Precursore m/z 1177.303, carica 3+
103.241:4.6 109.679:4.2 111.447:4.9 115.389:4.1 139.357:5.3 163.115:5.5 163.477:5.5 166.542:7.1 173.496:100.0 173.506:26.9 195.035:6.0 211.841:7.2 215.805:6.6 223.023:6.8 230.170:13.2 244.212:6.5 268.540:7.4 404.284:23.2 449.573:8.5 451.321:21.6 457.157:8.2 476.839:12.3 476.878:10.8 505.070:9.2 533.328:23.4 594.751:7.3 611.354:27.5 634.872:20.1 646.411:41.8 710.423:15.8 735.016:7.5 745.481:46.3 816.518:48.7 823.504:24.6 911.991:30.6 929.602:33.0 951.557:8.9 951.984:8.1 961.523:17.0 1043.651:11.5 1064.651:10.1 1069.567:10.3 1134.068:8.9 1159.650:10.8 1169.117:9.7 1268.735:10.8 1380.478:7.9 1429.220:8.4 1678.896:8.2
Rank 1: (tmtpro)-SLSDK(tmtpro)EPSSGPEVSEEQALQLVC(cam)K(tmtpro) [highly likely]
PTMs: a TMTpro tag on the N-terminus, a TMTpro tag on K5, carbamidomethylation on C23 and a TMTpro tag on K24; Calculated monoisotopic mass: 3528.8803 Da; Intensity explained: 27%; Backbone bonds with an ion: 11 of 23; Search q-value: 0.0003; Observed mass: 3528.887 Da
Annotated peaks:
- 451.321: y1
- 611.354: y2
- 710.423: y3
- 823.504: y4
- 951.557: y5
- 1064.651: y6
- 1268.735: b6
- 634.872: b6(2+)
- 911.991: b12(2+)
- 961.523: b13(2+)
- 1069.567: b15(2+)
- 1134.068: b16(2+)

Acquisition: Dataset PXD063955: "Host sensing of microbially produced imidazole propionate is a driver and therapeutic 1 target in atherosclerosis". The sample material stems from Mus musculus. Protein cleavage by trypsin. Acquisition: HCD on Orbitrap Fusion.